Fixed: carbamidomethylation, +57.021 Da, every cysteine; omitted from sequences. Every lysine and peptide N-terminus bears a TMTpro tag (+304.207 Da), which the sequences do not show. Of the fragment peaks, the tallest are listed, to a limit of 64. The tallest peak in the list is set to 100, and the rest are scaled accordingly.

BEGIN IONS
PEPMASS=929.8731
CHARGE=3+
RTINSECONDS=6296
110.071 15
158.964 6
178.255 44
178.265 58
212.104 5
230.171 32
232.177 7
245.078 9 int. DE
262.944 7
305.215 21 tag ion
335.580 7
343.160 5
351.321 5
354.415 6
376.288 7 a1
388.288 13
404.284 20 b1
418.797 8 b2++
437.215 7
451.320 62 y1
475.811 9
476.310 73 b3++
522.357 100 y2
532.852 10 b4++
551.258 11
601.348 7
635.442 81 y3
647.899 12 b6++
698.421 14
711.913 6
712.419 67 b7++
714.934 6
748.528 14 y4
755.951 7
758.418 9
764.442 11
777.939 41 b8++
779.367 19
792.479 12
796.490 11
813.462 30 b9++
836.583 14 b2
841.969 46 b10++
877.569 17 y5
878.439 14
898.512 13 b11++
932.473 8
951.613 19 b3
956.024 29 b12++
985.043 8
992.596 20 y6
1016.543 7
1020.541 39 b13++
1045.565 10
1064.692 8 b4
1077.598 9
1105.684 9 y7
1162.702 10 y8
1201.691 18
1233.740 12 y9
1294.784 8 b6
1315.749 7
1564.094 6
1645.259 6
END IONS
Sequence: VKN[+0.9840]LTEEMAGLDEIIAK - 99%
Modified residues: deamidation on N3; Chemical formula: C105[13C]21H214N22[15N]6O38S; Calculated monoisotopic mass: 2786.5921 Da; Error: +1.9 ppm; Taxon: Mus musculus; Measured neutral mass: 2786.597 Da; Order taken from the database: T5-E6

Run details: This sample is of Mus musculus origin. Sample conditions: material: heart. Cleaved with trypsin. Acquisition details: instrument Orbitrap Fusion Lumos, fragmentation HCD.